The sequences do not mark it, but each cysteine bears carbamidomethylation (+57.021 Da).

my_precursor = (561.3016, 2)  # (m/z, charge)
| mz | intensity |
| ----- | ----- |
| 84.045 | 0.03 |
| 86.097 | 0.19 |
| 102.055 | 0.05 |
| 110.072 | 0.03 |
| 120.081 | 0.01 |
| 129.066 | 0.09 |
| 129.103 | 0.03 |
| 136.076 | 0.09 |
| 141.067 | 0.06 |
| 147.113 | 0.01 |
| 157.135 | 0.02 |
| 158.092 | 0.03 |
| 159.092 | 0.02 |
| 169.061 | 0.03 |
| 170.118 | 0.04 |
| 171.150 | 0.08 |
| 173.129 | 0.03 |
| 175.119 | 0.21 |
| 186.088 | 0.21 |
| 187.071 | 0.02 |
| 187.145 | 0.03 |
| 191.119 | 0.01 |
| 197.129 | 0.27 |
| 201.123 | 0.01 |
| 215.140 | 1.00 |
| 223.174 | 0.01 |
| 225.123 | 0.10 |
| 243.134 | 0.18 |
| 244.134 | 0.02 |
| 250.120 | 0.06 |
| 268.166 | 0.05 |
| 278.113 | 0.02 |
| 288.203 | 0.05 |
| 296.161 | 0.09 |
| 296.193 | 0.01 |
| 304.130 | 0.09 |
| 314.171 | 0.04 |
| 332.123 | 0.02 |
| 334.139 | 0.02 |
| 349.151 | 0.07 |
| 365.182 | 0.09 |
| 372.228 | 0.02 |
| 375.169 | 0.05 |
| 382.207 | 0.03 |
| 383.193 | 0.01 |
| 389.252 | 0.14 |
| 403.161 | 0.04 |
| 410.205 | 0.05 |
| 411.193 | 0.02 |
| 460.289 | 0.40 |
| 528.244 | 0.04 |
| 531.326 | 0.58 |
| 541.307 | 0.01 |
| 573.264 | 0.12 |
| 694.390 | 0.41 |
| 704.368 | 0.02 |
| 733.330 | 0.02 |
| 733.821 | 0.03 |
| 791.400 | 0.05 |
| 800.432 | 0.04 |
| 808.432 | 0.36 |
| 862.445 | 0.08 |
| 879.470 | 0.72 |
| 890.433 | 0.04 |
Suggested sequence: EIANYAATIR - 99%
PTMs: none; Monoisotopic mass: 1120.5877 Da; Bonds covered: 8 of 9; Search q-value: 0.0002; Neutral mass: 1120.589 Da
Fragment matches:
84.045,E-H2O immonium
86.097,L/I immonium
102.055,a1
136.076,Y immonium
158.092,y1-NH3
175.119,y1
186.088,internal-AN
215.140,a2
225.123,b2-H2O
243.134,b2
250.120,internal-NY-CO
278.113,internal-NY
288.203,y2
296.161,b3-H2O
314.171,b3
349.151,internal-ANY
372.228,y3-NH3
389.252,y3
410.205,b4-H2O
411.193,b4-NH3
460.289,y4
531.326,y5
573.264,b5-H2O
694.390,y6
791.400,y7-NH3
808.432,y7
862.445,y8-NH3
879.470,y8

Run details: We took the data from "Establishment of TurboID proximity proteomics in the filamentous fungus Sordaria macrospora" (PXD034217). The sample was taken from Sordaria macrospora. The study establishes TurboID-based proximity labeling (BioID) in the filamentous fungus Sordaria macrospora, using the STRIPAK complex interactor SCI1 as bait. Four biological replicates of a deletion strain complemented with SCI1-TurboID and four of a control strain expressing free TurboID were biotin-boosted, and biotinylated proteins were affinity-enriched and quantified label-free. Sample conditions: material: mycelium; medium: Sordaria Westergaard's medium with 50 nM biotin and 40 mg/L arginine; time: 4 days growth; treatment: biotin boost 10 µM, 30 min; extract: biotin affinity purification (Strep-Tactin). Digestion protease: trypsin. Measured on Q Exactive HF. The peak lists were processed by MaxQuant, which moves fragments of known charge to their 1+ m/z.